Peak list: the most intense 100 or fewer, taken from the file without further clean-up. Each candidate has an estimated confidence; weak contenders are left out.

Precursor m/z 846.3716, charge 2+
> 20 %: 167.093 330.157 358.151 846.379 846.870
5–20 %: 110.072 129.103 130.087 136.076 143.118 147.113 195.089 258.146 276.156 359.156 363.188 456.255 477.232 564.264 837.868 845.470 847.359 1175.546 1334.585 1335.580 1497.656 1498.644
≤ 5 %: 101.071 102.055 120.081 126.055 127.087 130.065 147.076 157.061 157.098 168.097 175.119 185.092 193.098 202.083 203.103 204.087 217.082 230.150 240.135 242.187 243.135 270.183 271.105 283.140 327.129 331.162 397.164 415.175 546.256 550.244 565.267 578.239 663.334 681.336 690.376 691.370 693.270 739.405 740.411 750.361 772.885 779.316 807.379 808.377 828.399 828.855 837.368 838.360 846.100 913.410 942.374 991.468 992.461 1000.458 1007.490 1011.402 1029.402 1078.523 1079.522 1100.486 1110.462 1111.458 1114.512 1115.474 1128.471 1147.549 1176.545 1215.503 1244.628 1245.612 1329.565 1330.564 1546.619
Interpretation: H(cam)YGYNSYSVSNSEK [leaning]; else (cam)-HYGYNSYSVSNSEK [doubtful]
The peaks do not settle the modification site.
Protein's organism: Homo sapiens; Neutral mass: 1690.729 Da
Matched peaks, taking the likeliest candidate: 167.093 -> a1, 358.151 -> b2, 330.157 -> a2, 1334.585 -> y12, 129.103 -> y1-H2O, 564.264 -> y5, 147.113 -> y1, 1497.656 -> y13, 110.072 -> H immonium, 1335.580 -> y12 iso1, 258.146 -> y2-H2O, 136.076 -> Y immonium, 363.188 -> y3, 130.087 -> y1-NH3, 477.232 -> y4, 837.868 -> p-NH3^2, 359.156 -> b2 iso1, 276.156 -> y2, 168.097 -> a1 iso1, 750.361 -> y7, 1029.402 -> b8, 202.083 -> NS internal, 1128.471 -> b9, 397.164 -> b3-H2O, 578.239 -> b4, 663.334 -> y6, 102.055 -> E immonium, 1000.458 -> y9, 837.368 -> p-H2O^2, 1215.503 -> b10, 1110.462 -> b9-H2O, 779.316 -> b6, 415.175 -> b3, 546.256 -> y5-H2O, 331.162 -> a2 iso1, 217.082 -> SE internal, 1011.402 -> b8-H2O, 942.374 -> b7, 1329.565 -> b11, 550.244 -> a4, 565.267 -> y5 iso1, 913.410 -> y8, 1114.512 -> y10, 1330.564 -> b11 iso1, 1111.458 -> b9-H2O iso1, 1100.486 -> a9

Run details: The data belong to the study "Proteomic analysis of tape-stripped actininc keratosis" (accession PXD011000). Sample species: Homo sapiens. Recorded for this sample: material: skin stratum corneum (tape strip); clinical group: actinic keratosis lesion. The sample was digested using trypsin. Instrument = Q Exactive; fragmentation = HCD.